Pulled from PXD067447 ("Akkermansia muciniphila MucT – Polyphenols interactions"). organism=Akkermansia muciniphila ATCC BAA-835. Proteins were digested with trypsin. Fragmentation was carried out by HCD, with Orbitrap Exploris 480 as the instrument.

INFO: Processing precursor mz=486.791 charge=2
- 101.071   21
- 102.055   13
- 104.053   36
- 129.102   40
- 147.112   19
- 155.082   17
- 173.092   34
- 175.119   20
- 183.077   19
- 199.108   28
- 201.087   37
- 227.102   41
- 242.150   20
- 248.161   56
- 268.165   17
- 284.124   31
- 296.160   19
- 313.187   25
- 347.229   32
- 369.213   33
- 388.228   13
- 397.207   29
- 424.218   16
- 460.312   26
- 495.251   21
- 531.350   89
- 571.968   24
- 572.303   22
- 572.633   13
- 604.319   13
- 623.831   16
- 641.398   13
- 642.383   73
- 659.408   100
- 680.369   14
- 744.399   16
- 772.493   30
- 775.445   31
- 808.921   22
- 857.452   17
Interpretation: EAIQALVTK
Estimated confidence: confident
Mods: none
Calculated monoisotopic mass: 971.5651 Da
Matched intensity: 61%
Protein's organism: Akkermansia muciniphila
Observed mass: 971.567 Da
Matched peaks:
ion	m/z
y1	147.112
y2	248.161
y3	347.229
y4	460.312
y5	531.350
y6	659.408
y7	772.493
b2	201.087
y1-H2O	129.102
y6-H2O	641.398
y6-NH3	642.383
b2-H2O	183.077
b3-H2O	296.160
b4-H2O	424.218
b5-H2O	495.251
a1	102.055
a2	173.092
internal IQ	242.150
internal AIQ	313.187
imm(Q)	101.071